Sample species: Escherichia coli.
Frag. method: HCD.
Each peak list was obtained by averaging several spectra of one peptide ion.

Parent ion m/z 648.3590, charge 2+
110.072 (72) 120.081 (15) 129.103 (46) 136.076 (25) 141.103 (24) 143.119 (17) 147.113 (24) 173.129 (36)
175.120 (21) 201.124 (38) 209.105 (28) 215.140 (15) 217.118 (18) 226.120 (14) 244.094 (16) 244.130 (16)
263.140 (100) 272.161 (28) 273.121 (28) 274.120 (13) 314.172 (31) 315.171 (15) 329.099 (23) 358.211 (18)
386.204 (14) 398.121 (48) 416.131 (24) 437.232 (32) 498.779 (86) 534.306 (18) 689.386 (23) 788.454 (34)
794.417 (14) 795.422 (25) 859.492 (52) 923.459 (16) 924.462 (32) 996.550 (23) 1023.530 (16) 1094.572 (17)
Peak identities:
147.113: y1
689.386: y7
788.454: y8
859.492: y9
996.550: y10
498.779: y10^2
437.232: b3
129.103: y1-H2O
272.161: TGL internal
110.072: imm. H
Best hit: LWHAVAEATGLK (confidence 90%)
Modified residues: none
Monoisotopic mass: 1294.7034 Da
Share of listed intensity explained: 36%
Protein match: GMP/IMP nucleotidase YrfG (yrfG, P64636)
Position in protein: 154-165
Protein's organism: Escherichia coli
Order not fixed by the main ion series: L1-W2, A6-L11